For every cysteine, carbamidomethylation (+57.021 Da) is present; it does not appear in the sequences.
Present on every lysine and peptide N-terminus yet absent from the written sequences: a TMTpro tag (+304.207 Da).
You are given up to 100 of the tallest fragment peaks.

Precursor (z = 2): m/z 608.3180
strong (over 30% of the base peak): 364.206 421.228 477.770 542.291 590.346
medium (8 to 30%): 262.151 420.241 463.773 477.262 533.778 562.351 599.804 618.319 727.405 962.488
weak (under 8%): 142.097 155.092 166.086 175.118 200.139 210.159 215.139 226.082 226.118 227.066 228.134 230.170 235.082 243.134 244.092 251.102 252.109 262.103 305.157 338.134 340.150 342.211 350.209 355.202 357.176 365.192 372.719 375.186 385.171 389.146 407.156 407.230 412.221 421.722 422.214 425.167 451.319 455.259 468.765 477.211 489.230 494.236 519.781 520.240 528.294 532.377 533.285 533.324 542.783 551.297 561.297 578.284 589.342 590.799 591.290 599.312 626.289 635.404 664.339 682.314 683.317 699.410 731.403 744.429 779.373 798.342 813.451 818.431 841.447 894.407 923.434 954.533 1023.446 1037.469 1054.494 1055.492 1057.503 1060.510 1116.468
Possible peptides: {"DGIHNLEN": "99%"}
Modifications: only the fixed ones
Calculated monoisotopic mass: 1214.6216 Da
Explained intensity: 71%
Organism: Mus musculus
Order taken from the database: none
Annotation:
mz,ion
262.103,y(2) +EN
375.186,y(3) +L
489.230,y(4) +N
626.289,y(5) +H
420.241,b(1) +D
477.262,b(2) +G
590.346,b(3) +I
727.405,b(4) +H
364.206,b(4) 2+
841.447,b(5) +N
421.228,b(5) 2+
954.533,b(6) +L
477.770,b(6) 2+
542.291,b(7) 2+ +E
244.092,y(2)-H2O
357.176,y(3)-H2O
779.373,y(7)-NH3
355.202,b(4)-H2O 2+
412.221,b(5)-H2O 2+
468.765,b(6)-H2O 2+
533.285,b(7)-H2O 2+
533.778,b(7)-NH3 2+
562.351,a(3)
699.410,a(4)
813.451,a(5)
599.312,precursor-H2O 2+
599.804,precursor-NH3 2+
200.139,internal-NL-CO
215.139,internal-LE-CO
228.134,internal-NL
243.134,internal-LE
252.109,internal-HN
365.192,internal-IHN
422.214,internal-GIHN
494.236,internal-HNLE

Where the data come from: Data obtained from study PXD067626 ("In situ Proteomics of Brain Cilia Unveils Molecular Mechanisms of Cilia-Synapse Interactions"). The sample was taken from Mus musculus. The sample: extract: streptavidin-enriched biotinylated proteins; fraction: fraction 1. Digestion was done with trypsin. Which fragmentation method? HCD.